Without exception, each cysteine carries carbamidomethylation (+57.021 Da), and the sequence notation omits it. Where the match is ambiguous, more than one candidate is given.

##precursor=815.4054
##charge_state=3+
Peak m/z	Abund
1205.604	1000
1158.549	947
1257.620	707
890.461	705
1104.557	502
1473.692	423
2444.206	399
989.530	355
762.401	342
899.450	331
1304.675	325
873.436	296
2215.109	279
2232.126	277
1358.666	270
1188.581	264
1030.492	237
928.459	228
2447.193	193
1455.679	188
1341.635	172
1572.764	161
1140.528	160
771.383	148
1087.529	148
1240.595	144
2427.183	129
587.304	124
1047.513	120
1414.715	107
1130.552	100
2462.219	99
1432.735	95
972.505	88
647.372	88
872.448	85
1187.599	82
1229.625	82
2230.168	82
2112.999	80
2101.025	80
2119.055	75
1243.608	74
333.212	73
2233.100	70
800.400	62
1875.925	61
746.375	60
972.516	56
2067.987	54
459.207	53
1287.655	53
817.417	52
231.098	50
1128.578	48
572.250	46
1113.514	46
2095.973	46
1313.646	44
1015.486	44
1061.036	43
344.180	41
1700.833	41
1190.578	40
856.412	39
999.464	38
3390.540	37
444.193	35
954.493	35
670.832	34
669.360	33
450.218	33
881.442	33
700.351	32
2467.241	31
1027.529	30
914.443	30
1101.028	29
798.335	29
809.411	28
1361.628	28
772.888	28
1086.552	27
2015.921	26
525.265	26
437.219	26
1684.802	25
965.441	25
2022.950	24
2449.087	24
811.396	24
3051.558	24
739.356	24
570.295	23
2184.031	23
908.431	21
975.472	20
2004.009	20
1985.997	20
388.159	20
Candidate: TEIDKPSQMQVT[-18.0106]DVQDNSISVK
Reliability: weak, 50%
Observed mass: 2443.194 Da
Fragment annotation: 231.098 = b2 | 333.212 = y3 | 344.180 = b3 | 437.219 = y8-NH3++ | 444.193 = int(PSQM) | 459.207 = b4 | 572.250 = int(PSQMQ) | 587.304 = b5 | 647.372 = y6 | 670.832 = b12++ | 762.401 = y7 | 771.383 = b7 | 809.411 = precursor-H2O+++ | 872.448 = y8-H2O | 873.436 = y8-NH3 | 881.442 = b8-H2O | 890.461 = y8 | 899.450 = b8 | 972.505 = y9-NH3 | 989.530 = y9 | 1030.492 = b9 | 1086.552 = y10-H2O | 1087.529 = y10-NH3 | 1104.557 = y10 | 1130.552 = a10 | 1140.528 = b10-H2O | 1158.549 = b10 | 1187.599 = y11 | 1229.625 = a11 | 1240.595 = b11-NH3 | 1257.620 = b11 | 1414.715 = y13 | 1455.679 = b13 | 1985.997 = y18 | 2101.025 = y19 | 2444.206 = precursor

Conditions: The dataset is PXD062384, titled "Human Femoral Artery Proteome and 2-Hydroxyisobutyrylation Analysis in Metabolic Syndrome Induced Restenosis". The biological source of the sample is Homo sapiens. The protease used was trypsin. The instrument was timsTOF Pro. Charge deconvolution was applied to those fragments whose charge was readable.